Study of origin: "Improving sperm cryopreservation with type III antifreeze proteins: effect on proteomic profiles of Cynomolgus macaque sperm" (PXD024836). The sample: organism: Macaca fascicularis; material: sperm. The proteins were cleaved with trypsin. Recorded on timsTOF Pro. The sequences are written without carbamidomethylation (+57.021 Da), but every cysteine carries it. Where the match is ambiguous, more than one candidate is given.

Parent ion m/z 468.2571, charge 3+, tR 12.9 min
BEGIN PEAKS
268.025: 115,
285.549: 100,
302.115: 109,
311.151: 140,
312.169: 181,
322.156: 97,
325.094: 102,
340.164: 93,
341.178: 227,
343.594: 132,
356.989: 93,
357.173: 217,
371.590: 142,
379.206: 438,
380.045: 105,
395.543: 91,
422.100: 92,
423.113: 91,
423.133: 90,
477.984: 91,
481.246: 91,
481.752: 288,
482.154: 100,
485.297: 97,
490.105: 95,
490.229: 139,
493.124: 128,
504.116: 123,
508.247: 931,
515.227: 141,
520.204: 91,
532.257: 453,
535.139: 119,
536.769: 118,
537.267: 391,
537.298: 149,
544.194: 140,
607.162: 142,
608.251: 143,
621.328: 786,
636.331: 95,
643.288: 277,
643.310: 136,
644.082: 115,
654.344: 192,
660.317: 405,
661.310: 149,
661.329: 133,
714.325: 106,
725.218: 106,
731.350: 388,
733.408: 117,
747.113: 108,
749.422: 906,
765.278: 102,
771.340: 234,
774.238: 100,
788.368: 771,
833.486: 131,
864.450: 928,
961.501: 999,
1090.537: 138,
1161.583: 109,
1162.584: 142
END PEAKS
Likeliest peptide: IKAEPDKIEGFR
Est. probability: 99%
Formula: C63H103N17O19
Calculated monoisotopic mass: 1401.7616 Da
Precursor error: -8.6 ppm
Measured neutral mass: 1401.749 Da
Residues the ladder does not order: I1-K2, G10-R12
Matched peaks:
mz,ion
379.206,y3+
508.247,y4+
621.328,y5+
749.422,y6+
864.450,y7+
961.501,y8+
481.246,y8++
1090.537,y9+
1161.583,y10+
654.344,b6+
490.229,y4-H2O+
536.769,y9-H2O++
537.267,y9-NH3++
636.331,b6-H2O+
341.178,internal PDK
1162.584,y10+ isotope